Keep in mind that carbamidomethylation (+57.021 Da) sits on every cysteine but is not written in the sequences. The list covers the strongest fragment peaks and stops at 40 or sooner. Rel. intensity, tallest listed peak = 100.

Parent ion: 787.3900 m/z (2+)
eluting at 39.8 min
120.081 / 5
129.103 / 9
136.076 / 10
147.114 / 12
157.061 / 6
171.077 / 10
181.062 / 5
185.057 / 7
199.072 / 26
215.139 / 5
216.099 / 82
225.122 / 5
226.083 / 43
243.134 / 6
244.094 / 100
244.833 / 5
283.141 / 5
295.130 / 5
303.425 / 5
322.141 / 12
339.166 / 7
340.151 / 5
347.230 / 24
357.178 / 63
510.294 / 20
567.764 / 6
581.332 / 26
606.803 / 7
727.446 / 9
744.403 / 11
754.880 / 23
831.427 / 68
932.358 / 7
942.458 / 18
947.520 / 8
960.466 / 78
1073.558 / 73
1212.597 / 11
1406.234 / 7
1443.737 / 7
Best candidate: TRNELESYAYSLK
Certainty: 0.90
Modifications: none
Intensity explained: 80%
Peaks accounted for: 129.10 y1-H2O; 136.08 Imm-Y; 147.11 y1; 215.14 int(EL-CO); 216.10 int(NE-CO); 225.12 int(EL-H2O); 226.08 int(NE-H2O); 243.13 int(EL); 244.09 int(NE); 322.14 int(SYA); 339.17 int(NEL-H2O); 347.23 y3; 357.18 int(NEL); 510.29 y4; 581.33 y5; 744.40 y6; 831.43 y7; 942.46 y8-H2O; 960.47 y8; 1073.56 y9

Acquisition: Sample organism: Homo sapiens. Peptide fragmentation: HCD.